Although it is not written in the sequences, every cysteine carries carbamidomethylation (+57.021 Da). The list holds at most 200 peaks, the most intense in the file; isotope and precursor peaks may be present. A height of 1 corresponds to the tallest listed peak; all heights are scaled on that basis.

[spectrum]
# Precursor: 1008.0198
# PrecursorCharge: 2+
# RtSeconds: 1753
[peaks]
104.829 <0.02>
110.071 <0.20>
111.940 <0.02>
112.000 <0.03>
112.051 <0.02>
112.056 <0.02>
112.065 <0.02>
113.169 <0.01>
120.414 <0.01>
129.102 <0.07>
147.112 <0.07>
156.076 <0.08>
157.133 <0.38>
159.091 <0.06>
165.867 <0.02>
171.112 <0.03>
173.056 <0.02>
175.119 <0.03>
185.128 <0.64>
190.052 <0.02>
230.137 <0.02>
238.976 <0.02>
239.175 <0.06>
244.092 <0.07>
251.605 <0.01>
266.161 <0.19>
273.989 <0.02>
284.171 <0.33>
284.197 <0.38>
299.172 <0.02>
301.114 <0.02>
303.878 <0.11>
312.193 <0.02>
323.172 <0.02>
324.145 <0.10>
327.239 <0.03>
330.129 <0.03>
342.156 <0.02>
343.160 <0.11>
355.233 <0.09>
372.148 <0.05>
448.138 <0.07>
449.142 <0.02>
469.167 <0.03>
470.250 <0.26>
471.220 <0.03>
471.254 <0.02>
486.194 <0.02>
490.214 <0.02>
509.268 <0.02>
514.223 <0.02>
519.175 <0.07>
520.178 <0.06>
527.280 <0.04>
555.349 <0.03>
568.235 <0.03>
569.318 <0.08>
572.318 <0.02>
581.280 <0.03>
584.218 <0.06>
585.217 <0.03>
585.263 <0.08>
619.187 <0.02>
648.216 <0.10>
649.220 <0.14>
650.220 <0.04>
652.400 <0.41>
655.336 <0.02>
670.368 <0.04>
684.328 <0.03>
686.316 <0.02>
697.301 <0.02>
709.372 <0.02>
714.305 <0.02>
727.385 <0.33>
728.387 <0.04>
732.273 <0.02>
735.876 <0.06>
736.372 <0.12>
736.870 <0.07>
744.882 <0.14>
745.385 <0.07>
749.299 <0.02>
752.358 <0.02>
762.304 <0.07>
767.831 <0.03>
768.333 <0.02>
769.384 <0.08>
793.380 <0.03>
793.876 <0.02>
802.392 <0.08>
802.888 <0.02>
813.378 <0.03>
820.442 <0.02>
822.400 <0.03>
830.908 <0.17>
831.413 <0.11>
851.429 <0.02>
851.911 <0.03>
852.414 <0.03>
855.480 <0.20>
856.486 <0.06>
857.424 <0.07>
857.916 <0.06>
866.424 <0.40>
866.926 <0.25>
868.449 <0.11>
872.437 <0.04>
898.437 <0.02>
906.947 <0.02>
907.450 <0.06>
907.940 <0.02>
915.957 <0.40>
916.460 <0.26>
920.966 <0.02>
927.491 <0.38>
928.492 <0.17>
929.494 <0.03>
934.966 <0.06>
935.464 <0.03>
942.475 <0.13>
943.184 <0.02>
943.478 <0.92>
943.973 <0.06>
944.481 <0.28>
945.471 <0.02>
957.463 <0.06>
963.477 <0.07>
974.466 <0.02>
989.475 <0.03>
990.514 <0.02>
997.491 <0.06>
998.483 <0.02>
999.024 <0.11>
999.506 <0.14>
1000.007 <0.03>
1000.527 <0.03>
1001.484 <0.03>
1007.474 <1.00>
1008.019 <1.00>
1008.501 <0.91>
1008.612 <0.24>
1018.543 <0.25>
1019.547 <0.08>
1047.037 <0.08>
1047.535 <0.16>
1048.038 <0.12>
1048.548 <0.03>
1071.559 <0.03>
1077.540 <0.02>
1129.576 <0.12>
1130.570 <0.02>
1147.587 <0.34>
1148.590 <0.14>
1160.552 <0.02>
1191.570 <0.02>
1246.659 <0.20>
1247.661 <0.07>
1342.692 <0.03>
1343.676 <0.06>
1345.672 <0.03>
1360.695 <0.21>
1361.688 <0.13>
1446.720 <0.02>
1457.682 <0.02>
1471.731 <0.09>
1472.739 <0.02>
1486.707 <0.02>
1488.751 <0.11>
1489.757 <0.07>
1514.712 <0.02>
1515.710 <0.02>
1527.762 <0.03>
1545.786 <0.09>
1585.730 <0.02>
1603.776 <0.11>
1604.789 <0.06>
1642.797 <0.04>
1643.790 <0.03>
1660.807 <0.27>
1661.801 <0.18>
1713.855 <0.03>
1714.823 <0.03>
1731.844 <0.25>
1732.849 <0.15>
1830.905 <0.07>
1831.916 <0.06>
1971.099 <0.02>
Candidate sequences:
* AIVAGDQNVEYKGTVWHK [0.99]
Molecular formula: C91H139N25O27; Precursor error: -1.1 ppm; Intensity explained: 54%; From protein: Four and a half LIM domains protein 1 (FHL1, Q13642); Residues: 107-124; Observed mass: 2014.025 Da; Residues the ladder does not order: A1-I2
Explained peaks: imm(H) (110.071), y_1-H2O (129.102), y_1 (147.112), a_2 (157.133), imm(W) (159.091), int(VA) (171.112), int(GD) (173.056), b_2 (185.128), int(DQ) (244.092), y_2-H2O (266.161), y_2 (284.171), b_3 (284.197), int(GDQ) (301.114), int(WH) (324.145), a_4 (327.239), int(NVE) (343.160), b_4 (355.233), int(AGDQ) (372.148), y_3 (470.250), int(QNVE) (471.220), y_3 M+1 (471.254), b_6-H2O (509.268), b_6 (527.280), y_4 (569.318), b_7 (655.336), y_5 (670.368), y_6-H2O (709.372), y_6 (727.385), y_6 M+1 (728.387), y_12-H2O²⁺ (735.876), y_12-NH3²⁺ (736.372), y_12-NH3²⁺ M+1 (736.870), y_12²⁺ (744.882), y_12²⁺ M+1 (745.385), b_8-NH3 (752.358), b_8 (769.384), y_13²⁺ (802.392), y_13²⁺ M+1 (802.888), y_14-NH3²⁺ (822.400), y_14²⁺ (830.908), y_14²⁺ M+1 (831.413), b_9-NH3 (851.429), y_7 (855.480), y_7 M+1 (856.486), b_16-H2O²⁺ (857.424), b_9 (868.449), y_16-H2O²⁺ (906.947), y_16-NH3²⁺ (907.450), y_16²⁺ (915.957), y_16²⁺ M+1 (916.460), b_17²⁺ (934.966), b_17²⁺ M+1 (935.464), b_10 (997.491), prec-NH3²⁺ (999.506), prec-NH3²⁺ M+1 (1000.007), y_8-H2O (1000.527), prec²⁺ (1008.019), y_8 (1018.543), y_8 M+1 (1019.547), y_9-H2O (1129.576), y_9-H2O M+1 (1130.570), y_9 (1147.587), y_9 M+1 (1148.590), b_11 (1160.552), y_10 (1246.659), y_10 M+1 (1247.661), y_11-H2O (1342.692), y_11-NH3 (1343.676), b_13 (1345.672), y_11 (1360.695), y_11 M+1 (1361.688), b_14 (1446.720), y_12-NH3 (1471.731), y_12-NH3 M+1 (1472.739), y_12 (1488.751), y_12 M+1 (1489.757), b_15-H2O (1527.762), b_15 (1545.786), y_13 (1603.776), y_13 M+1 (1604.789), y_14-H2O (1642.797), y_14-H2O M+1 (1643.790), y_14 (1660.807), y_14 M+1 (1661.801), b_16-H2O (1713.855), b_16-NH3 (1714.823), y_16 (1830.905), y_16 M+1 (1831.916)

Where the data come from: Taxon: Homo sapiens. Conditions of this sample: material: right atrium biopsy; clinical group: mitral valve regurgitation; fraction: 4. enzyme=trypsin. These are HCD spectra acquired on Q Exactive.